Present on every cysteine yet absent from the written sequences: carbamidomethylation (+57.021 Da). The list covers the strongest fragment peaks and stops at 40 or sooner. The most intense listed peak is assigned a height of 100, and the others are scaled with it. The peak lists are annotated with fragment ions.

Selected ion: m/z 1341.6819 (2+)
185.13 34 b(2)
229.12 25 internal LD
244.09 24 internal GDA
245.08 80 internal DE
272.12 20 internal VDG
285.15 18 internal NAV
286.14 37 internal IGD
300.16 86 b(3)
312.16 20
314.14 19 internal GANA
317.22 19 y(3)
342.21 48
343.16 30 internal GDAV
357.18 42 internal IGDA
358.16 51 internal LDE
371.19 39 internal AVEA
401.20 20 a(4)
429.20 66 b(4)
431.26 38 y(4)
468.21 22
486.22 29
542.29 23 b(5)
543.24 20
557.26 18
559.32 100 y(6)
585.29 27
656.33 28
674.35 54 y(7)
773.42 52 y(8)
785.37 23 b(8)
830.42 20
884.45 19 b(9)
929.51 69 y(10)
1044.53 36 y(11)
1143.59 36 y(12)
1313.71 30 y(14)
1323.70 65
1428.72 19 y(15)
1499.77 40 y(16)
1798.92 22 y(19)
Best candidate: ALDEIGDAVEAVADAVVDGVVDGANAVK (secure)
Modified residues: none; Chemical formula: C114H188N30O44; Mass error: +3.6 ppm; Explained intensity: 80%; Cleavages seen: 17 of 27; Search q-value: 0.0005; Protein: Uncharacterized protein (CHLRE_14g632350v5, A0A2K3CYS9); Protein positions: 56-83; Precursor neutral mass: 2681.349 Da

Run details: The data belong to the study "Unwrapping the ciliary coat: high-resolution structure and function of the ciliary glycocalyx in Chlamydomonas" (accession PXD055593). The sample originates from Chlamydomonas reinhardtii. Isolated cilia lysed in Tris/SDS buffer with sonication, 60 µg protein digested with trypsin and desalted; nano-LC on a 50 cm C18 column, Q Exactive HF, in-source collision-induced dissociation MS/MS for N-glycopeptide identification. Conditions of this sample: strain: M32; genotype: wild type; material: isolated cilia. The peptides come from proteins digested with trypsin. The instrument was Q Exactive HF, and the fragmentation method was HCD.